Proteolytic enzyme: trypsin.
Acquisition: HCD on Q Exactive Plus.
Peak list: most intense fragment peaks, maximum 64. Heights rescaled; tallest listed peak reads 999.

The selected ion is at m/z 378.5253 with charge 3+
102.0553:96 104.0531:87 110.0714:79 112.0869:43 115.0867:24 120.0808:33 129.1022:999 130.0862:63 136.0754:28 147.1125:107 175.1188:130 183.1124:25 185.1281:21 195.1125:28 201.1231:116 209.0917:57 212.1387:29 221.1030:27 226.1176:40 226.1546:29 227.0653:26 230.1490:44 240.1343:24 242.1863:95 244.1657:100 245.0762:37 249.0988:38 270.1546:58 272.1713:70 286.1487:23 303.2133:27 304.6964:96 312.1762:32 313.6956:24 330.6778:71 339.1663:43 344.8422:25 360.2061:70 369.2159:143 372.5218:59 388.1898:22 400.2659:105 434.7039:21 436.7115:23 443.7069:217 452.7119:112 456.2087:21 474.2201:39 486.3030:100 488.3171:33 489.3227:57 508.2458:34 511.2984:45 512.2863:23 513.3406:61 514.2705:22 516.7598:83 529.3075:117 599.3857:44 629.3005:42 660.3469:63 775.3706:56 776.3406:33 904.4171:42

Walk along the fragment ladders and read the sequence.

Precursor m/z 378.5253, charge 3+, neutral mass 1132.554 Da.

y series, read from the C-terminus, beginning at water plus a proton (19.018):
y1 147.1125: +128.0947 = K
y2 244.1657: +97.0532 = P
y3 400.2659: +156.1002 = R
y4 529.3075: +129.0416 = E
y5 660.3469: +131.0394 = M
y6 775.3706: +115.0237 = D
y7 904.4171: +129.0465 = E
Interval from the last y ion to the full peptide (MH+): 229.14 = a gap that could be K + T

Start at 1.007 (a proton) and follow the b series from the N-terminus:
b2 230.1490: +229.1417 = a gap that could be K + T
b4 474.2201: +244.0711 = a gap that could be D + E, or M(+15.99) + P

That gives (229.1417 Da)EDMERPK; these steps do not settle the rest.

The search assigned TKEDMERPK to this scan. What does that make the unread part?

Gap 229.1417 -> TK (229.143)
Total: 1132.555 Da calculated, 1132.554 Da from the precursor.

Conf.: very high
Fragment matches: immonium E 102.0553, immonium M 104.0531, immonium R-NH3 112.0869, y1-H2O 129.1022, y1-NH3 130.0862, y1 147.1125, b2-H2O 212.1387, y2-H2O 226.1546, b2 230.1490, y2 244.1657, y5++ 330.6778, y8+++ 344.8422, precursor-H2O+++ 372.5218, y6++ 388.1898, y3 400.2659, y7-H2O++ 443.7069, y7++ 452.7119, b4-H2O 456.2087, b4 474.2201, y8-NH3++ 508.2458, y4-H2O 511.2984, y4-NH3 512.2863, y8++ 516.7598, y4 529.3075, y5 660.3469, y6 775.3706, y7 904.4171